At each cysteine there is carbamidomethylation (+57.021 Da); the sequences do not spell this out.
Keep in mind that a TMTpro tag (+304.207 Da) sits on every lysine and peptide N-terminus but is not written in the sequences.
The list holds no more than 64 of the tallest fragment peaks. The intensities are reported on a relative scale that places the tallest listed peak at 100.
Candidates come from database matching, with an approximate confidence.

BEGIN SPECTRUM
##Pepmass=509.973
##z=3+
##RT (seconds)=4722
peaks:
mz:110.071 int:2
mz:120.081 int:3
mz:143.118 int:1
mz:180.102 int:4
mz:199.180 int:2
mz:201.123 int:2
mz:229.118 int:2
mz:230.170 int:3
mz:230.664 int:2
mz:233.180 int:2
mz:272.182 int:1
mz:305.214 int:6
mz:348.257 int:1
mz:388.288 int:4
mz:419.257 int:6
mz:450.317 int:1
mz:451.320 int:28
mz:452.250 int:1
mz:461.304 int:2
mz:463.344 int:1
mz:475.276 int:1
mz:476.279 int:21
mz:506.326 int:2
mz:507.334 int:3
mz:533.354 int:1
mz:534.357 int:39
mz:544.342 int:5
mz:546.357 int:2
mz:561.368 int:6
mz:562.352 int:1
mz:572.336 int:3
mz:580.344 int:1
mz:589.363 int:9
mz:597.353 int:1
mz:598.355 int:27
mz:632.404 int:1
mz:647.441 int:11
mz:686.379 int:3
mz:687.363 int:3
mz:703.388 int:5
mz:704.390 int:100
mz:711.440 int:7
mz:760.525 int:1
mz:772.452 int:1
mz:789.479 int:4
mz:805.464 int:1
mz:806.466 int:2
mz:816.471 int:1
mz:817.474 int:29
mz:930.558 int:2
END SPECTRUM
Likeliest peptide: NGIDLLM(+15.99)K
Match probability: 0.99
PTMs: oxidation on M7
Calculated monoisotopic mass: 1526.8987 Da
Explained intensity: 84%
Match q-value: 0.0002
Protein match: Actin-related protein 2/3 complex subunit 5-like protein (Arpc5l, A1L108)
Protein positions: 103-110
Precursor neutral mass: 1526.897 Da
Peak annotations: [(451.320, "y1"), (598.355, "y2"), (711.440, "y3"), (419.257, "b1"), (476.279, "b2"), (589.363, "b3"), (704.390, "b4"), (817.474, "b5"), (930.558, "b6"), (534.357, "y2-CH4SO"), (580.344, "y2-H2O"), (647.441, "y3-CH4SO"), (760.525, "y4-CH4SO"), (572.336, "b3-NH3"), (686.379, "b4-H2O"), (687.363, "b4-NH3"), (561.368, "a3"), (789.479, "a5"), (201.123, "ID-CO internal"), (229.118, "ID internal"), (305.214, "whole tag")]

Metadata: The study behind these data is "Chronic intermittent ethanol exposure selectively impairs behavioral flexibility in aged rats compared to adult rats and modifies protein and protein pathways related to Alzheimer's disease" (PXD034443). The sample was sourced from Rattus norvegicus. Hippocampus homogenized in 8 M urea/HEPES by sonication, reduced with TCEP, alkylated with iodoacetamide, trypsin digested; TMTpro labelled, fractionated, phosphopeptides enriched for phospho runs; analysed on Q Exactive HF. Recorded for this sample: material: hippocampus; time: young adult (8 weeks old at start); tmt mix: ethanol gavage and water gavage rats; fraction: 9. Cleavage enzyme: trypsin. Acquisition was done on Q Exactive HF.